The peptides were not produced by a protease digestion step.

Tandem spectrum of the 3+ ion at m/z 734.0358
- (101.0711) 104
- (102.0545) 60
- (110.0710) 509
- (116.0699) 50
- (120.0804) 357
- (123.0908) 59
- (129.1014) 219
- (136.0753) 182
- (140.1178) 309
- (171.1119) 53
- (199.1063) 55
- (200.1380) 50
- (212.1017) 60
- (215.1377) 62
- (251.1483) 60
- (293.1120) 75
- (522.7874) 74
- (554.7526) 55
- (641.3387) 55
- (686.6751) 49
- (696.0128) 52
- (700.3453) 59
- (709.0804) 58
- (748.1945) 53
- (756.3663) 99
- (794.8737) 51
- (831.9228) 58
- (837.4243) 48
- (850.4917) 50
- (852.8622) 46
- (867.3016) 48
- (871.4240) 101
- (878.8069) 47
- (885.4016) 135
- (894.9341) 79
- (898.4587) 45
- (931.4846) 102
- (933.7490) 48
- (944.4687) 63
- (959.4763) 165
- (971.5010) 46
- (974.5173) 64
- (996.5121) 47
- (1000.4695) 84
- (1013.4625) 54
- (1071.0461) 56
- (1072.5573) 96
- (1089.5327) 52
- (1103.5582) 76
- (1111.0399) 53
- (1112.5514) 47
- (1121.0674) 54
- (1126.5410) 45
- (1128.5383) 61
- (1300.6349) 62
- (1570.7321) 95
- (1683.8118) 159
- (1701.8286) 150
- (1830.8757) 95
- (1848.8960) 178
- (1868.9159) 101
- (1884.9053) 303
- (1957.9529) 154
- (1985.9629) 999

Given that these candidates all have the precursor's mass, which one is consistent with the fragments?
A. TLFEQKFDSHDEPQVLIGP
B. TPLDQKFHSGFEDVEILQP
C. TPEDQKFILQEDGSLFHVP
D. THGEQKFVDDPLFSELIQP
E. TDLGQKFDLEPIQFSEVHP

Choice C (TPEDQKFILQEDGSLFHVP). Matches among the b and y ions: 3 for A, 3 for B, 12 for C, 1 for D and 2 for E.

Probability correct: 99%
Annotated peaks:
* 116.0699 = y1 +P
* 215.1377 = y2 +V
* 871.4240 = y8
* 1000.4695 = y9 +E
* 1128.5383 = y10 +Q
* 700.3453 = y18 3+
* 199.1063 = b2 +TP
* 959.4763 = b8
* 1072.5573 = b9 +L
* 794.8737 = b14 2+
* 1701.8286 = b15 +L
* 1848.8960 = b16 +F
* 1985.9629 = b17 +H
* 1570.7321 = b14-H2O
* 1683.8118 = b15-H2O
* 1830.8757 = b16-H2O
* 171.1119 = a2
* 931.4846 = a8
* 1957.9529 = a17
* 101.0711 = Imm-Q
* 102.0545 = Imm-E
* 110.0710 = Imm-H
* 120.0804 = Imm-F